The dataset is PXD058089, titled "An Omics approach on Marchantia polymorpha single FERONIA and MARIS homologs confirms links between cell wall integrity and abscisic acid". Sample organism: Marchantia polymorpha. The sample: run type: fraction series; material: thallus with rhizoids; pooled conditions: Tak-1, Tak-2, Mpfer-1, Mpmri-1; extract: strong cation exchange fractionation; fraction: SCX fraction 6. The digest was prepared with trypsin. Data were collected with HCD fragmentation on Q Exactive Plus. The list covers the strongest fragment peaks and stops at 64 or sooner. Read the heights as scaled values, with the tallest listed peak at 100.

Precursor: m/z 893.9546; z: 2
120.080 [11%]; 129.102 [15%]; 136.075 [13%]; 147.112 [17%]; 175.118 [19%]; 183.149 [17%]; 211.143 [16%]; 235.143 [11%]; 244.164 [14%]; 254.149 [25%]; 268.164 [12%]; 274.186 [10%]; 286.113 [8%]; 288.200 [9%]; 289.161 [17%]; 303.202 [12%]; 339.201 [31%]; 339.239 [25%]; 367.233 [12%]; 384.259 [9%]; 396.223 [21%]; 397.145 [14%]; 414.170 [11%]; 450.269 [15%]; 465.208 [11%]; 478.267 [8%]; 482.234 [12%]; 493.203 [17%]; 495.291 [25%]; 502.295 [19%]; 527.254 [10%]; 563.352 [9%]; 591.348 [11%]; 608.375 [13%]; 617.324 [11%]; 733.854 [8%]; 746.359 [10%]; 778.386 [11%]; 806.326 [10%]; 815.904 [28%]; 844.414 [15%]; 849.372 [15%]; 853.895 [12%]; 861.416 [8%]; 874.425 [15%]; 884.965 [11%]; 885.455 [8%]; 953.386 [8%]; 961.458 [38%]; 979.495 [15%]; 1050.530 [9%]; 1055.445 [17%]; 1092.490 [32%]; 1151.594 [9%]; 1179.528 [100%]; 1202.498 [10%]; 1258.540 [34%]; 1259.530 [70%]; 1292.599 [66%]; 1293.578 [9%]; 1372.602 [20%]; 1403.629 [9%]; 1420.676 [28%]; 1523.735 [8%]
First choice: VGPLQISMSQEDAQGVK
Est. probability: 99%
Calculated monoisotopic mass: 1785.8931 Da
Precursor mass error: +0.9 ppm
Matched intensity: 55%
Backbone bonds with an ion: 14 of 16
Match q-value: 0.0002
Species: Marchantia polymorpha
Observed mass: 1785.895 Da
Marked peaks: 129.102 -> a2, 147.112 -> y1, 183.149 -> int(PL-CO), 211.143 -> int(PL), 254.149 -> b3, 268.164 -> int(GPL), 303.202 -> y3, 339.201 -> int(PLQ), 339.239 -> a4, 367.233 -> b4, 396.223 -> int(GPLQ), 478.267 -> b5-NH3, 495.291 -> b5, 502.295 -> y5, 591.348 -> b6-NH3, 608.375 -> b6, 617.324 -> y6, 746.359 -> y7, 815.904 -> y15++, 844.414 -> y16++, 874.425 -> y8, 961.458 -> y9, 1092.490 -> y10, 1179.528 -> y11, 1292.599 -> y12, 1403.629 -> y13-NH3, 1420.676 -> y13
Likely interfering peptide: GGGNQIGFTFSDEADGGR [z=2] - 175.118 -> y1, 286.113 -> b4, 289.161 -> y3, 414.170 -> b5, 527.254 -> b6, 806.326 -> y8